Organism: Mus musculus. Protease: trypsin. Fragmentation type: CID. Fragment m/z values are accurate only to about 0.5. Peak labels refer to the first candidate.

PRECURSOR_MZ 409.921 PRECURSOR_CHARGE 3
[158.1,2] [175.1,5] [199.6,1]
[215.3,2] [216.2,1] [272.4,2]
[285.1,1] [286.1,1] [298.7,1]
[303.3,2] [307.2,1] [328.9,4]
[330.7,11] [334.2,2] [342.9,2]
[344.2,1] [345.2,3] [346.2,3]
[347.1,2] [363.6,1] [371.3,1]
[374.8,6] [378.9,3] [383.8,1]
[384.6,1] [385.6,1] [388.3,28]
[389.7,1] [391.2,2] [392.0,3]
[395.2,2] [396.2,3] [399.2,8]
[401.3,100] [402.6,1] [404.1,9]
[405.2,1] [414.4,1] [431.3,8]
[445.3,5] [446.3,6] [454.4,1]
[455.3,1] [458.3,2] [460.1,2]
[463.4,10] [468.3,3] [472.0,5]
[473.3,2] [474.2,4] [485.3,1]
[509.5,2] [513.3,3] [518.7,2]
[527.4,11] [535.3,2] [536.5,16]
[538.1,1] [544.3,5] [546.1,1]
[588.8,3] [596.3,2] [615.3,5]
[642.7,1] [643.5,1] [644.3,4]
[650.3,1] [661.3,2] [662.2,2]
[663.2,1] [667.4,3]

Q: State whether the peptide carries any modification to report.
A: Yes, the peptide carries a TMT 6/10/11-plex tag on the N-terminus.

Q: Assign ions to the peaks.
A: 175.1 [y1 +R] | 431.3 [y3 +QQ] | 544.3 [y4 +L] | 615.3 [y5 +A] | 399.2 [b5++] | 463.4 [b6++ +Q] | 527.4 [b7++ +Q] | 468.3 [b2-NH3] | 404.1 [parent-H2O+++]

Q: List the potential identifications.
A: [+229.1629]-RVQALQQR
Estimated confidence: 0.99

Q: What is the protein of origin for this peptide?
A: cGMP-dependent 3',5'-cyclic phosphodiesterase (Pde2a, Q922S4), residues 188 to 195 (other genes whose proteins hold it: 1).

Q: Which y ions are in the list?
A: y1, y3, y4 and y5.

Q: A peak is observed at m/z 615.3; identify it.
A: You are looking at y5 at m/z 615.3, which corresponds to the last 5 residues (ALQQR), charge 1+.

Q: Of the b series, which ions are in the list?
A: b5, b6 and b7.